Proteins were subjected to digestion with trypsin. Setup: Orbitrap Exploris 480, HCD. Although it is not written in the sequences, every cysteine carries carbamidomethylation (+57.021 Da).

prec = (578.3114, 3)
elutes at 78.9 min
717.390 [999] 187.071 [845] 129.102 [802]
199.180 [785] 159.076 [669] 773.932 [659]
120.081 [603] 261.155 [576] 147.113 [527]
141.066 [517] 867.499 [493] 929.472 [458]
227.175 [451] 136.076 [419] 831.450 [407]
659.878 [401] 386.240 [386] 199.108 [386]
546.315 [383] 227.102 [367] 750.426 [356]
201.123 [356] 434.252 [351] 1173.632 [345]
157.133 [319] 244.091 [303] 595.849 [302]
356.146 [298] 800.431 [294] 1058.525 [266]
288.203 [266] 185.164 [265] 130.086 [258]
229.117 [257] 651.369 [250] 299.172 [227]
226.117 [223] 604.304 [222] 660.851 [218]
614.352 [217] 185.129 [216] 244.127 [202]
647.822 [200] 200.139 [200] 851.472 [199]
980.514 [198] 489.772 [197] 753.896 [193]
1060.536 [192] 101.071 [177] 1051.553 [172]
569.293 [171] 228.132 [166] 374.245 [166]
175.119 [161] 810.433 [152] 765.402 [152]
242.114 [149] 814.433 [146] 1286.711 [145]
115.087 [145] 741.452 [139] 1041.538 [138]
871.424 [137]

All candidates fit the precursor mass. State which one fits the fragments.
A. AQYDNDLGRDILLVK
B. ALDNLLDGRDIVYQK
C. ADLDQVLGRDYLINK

Choice C, ADLDQVLGRDYLINK. b and y ions that find a matching peak: 2 for A, 6 for B and 10 for C.

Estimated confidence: high
Annotation: 101.071 = imm. Q | 129.102 = y1-H2O | 130.086 = y1-NH3 | 136.076 = imm. Y | 147.113 = y1 | 159.076 = a2 | 187.071 = b2 | 244.127 = y2-NH3 | 261.155 = y2 | 489.772 = y8 2+ | 546.315 = y9 2+ | 595.849 = y10 2+ | 651.369 = y11-NH3 2+ | 659.878 = y11 2+ | 717.390 = y12 2+ | 773.932 = y13 2+ | 831.450 = y14 2+
Probable co-eluting peptide: LILVDQAETPLHDIR, charge 3, m/z 578.32; its peaks: 175.119 = y1 | 227.175 = b2 | 288.203 = y2 | 750.426 = y6 | 851.472 = y7 | 980.514 = y8 | 1051.553 = y9